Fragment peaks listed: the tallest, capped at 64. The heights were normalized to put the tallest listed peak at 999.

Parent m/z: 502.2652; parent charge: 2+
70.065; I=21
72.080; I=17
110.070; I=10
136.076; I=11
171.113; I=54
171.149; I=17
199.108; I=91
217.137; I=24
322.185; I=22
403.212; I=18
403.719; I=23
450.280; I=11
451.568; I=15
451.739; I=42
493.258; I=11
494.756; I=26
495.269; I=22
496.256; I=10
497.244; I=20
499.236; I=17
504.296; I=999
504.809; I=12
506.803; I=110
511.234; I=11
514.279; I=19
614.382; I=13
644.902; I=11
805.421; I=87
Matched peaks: 70.065 Imm-P; 171.113 a2+; 199.108 b2+; 322.185 y2+; 403.212 y7++; 451.739 y8++; 493.258 prec-H2O++; 805.421 y7+
First choice: TPPLTGDFR [about even]

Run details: Proteolytic enzyme: trypsin. The method of fragmentation was CID.